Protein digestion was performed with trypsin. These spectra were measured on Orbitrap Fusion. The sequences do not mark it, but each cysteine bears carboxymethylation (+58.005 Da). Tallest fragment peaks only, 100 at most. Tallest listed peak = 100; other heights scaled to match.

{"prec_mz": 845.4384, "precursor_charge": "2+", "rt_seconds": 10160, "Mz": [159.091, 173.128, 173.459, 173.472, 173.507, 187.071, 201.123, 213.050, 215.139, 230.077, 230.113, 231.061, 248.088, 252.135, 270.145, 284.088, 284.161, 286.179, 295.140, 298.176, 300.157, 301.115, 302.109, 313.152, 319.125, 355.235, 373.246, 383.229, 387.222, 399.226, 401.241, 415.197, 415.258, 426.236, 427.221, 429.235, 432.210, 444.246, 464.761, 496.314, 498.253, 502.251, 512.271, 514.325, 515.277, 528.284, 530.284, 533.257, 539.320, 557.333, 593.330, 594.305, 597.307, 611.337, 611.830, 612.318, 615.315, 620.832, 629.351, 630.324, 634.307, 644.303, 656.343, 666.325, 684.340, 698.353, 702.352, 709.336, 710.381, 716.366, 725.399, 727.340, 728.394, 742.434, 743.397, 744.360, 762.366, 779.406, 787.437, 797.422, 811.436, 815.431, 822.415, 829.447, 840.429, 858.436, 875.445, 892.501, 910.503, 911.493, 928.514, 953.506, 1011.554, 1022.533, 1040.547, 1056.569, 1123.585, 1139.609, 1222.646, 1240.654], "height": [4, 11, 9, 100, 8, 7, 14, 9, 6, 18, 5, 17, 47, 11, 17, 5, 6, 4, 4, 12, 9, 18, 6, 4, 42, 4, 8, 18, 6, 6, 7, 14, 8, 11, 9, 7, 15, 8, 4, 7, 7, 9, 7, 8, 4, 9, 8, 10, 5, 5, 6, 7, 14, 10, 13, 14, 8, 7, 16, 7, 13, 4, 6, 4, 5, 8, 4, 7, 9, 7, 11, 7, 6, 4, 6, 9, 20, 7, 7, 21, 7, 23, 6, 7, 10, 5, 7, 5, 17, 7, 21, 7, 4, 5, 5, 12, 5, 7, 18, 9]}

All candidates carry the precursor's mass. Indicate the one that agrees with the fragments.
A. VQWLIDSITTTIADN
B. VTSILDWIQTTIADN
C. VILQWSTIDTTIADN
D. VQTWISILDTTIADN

Selected: B, VTSILDWIQTTIADN. Matching the b and y ions to the spectrum gives 6 for A, 14 for B, 6 for C and 6 for D.

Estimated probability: 0.99
Assignments:
| m/z | ion |
|---|---|
| 248.088 | y_2 |
| 319.125 | y_3 |
| 432.210 | y_4 |
| 533.257 | y_5 |
| 634.307 | y_6 |
| 762.366 | y_7 |
| 875.445 | y_8 |
| 201.123 | b_2 |
| 401.241 | b_4 |
| 514.325 | b_5 |
| 629.351 | b_6 |
| 815.431 | b_7 |
| 928.514 | b_8 |
| 1056.569 | b_9 |
| 230.077 | y_2-H2O |
| 231.061 | y_2-NH3 |
| 301.115 | y_3-H2O |
| 744.360 | y_7-H2O |
| 270.145 | b_3-H2O |
| 383.229 | b_4-H2O |
| 496.314 | b_5-H2O |
| 611.337 | b_6-H2O |
| 797.422 | b_7-H2O |
| 910.503 | b_8-H2O |
| 1139.609 | b_10-H2O |
| 1240.654 | b_11-H2O |
| 173.128 | a_2 |
| 373.246 | a_4 |
| 787.437 | a_7 |
| 187.071 | AD internal |
| 215.139 | TI internal |
| 230.113 | QT internal |
| 286.179 | TIA internal |
| 300.157 | IAD internal |
| 387.222 | TTIA internal |
| 415.197 | LDW internal |
| 415.258 | TSIL internal |
| 429.235 | SILD internal |
| 444.246 | IQTT internal |
| 528.284 | ILDW internal |
| 159.091 | imm(W) |